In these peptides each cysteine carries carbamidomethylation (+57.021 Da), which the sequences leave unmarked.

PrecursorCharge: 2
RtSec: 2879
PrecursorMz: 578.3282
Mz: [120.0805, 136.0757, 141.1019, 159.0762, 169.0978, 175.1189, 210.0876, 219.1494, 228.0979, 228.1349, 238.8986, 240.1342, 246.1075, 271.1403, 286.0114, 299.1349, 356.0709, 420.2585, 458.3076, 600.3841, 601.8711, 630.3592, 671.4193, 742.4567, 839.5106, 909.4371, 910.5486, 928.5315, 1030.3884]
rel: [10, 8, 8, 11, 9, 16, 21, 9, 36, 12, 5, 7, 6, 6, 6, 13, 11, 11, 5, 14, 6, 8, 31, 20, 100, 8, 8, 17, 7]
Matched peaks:
141.10,int. AP-CO
159.08,b(2)
169.10,int. AP
175.12,y(1)
228.10,b(3)-H2O
240.13,int. APA
246.11,b(3)
271.14,int. AAAG
299.13,b(4)-H2O
420.26,y(9)(2+)
458.31,y(4)
600.38,y(6)
671.42,y(7)
742.46,y(8)
839.51,y(9)
910.55,y(10)
Best candidate: ASSAPAAAAGLLR (99%)
PTMs: none; Calculated mass: 1154.6408 Da; Precursor error: +0.9 ppm; Cleavages seen: 8 of 12; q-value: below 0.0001; From protein: Mitogen-activated protein kinase kinase kinase 1 (MAP3K1, Q13233); Position in protein: 33-45

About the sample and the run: The specimen is from Homo sapiens. Lysates click-reacted with TAMRA-biotin azide, streptavidin agarose enrichment, on-bead reduction, alkylation and trypsin digestion; nanoLC (50 cm PepMap, 155-min ACN gradient) on Orbitrap Fusion Lumos; Sequest HT search in Proteome Discoverer 2.2. Experimental condition: strain: OSU-CLL; material: cells; treatment: alkyne-tagged analog 19; time: 2 h; extract: click-chemistry biotin azide streptavidin pull-down, tryptic digest. Enzyme used for proteolysis: trypsin. Mass spectrometer Orbitrap Fusion Lumos, fragmentation HCD.